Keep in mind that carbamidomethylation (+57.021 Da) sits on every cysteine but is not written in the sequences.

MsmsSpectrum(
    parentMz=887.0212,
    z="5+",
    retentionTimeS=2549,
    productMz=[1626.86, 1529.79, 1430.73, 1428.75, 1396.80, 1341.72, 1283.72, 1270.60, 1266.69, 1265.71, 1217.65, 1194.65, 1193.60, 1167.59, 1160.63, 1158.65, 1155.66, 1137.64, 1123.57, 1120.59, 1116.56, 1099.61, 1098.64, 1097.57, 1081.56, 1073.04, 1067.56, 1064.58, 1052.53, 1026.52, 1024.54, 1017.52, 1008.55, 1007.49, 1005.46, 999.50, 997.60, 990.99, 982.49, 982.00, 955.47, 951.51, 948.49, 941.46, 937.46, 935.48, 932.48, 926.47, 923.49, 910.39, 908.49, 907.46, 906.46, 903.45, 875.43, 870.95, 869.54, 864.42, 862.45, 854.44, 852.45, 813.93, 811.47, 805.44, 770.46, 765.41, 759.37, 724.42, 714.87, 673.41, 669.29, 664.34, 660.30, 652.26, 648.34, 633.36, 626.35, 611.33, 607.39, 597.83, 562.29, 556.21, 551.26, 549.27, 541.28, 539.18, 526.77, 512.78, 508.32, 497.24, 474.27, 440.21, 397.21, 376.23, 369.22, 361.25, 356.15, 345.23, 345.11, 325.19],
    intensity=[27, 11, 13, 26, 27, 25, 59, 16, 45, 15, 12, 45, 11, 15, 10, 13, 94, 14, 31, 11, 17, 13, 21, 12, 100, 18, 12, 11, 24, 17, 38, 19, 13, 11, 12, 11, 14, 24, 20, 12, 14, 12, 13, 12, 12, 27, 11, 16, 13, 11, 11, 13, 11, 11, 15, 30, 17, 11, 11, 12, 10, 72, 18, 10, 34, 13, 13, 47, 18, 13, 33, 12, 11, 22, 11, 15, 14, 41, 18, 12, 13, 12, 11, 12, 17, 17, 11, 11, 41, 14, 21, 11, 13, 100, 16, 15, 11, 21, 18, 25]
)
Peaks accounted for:
mz,ion
345.23,y3
474.27,y4
611.33,y5
724.42,y6
1024.54,y8
512.78,y8++
1081.56,y9
541.28,y9++
1194.65,y10
597.83,y10++
1341.72,y11
1428.75,y12
714.87,y12++
1529.79,y13
765.41,y13++
1626.86,y14
813.93,y14++
870.95,y15++
935.48,y16++
999.50,y17++
1073.04,y18++
1116.56,y19++
345.11,b3
556.21,b5
669.29,b6
926.47,y16-H2O++
990.99,y17-NH3++
539.18,b5-NH3
652.26,b6-NH3
325.19,int PNL
626.35,int PPFQR
Likeliest peptide: DDNPNLPPFQRPEAEAM(ox)CTSFQENPTSFLGHYLHEVAR
Certainty: 98%
Close rivals: none
Mods: oxidation on M17
Molecular formula: C193H284N54O63S2
Theoretical neutral mass: 4430.0121 Da
Explained intensity: 40%
Bonds covered: 19 of 37

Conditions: The study's record names Rattus norvegicus and Cavia porcellus. Sample details: run type: fraction series; material: cochlea (whole tissue); health: healthy; extract: SDS-PAGE in-gel trypsin digest; fraction: gel slice 4. Protease: trypsin. Peptides were fragmented with HCD and the spectra were recorded on Q Exactive.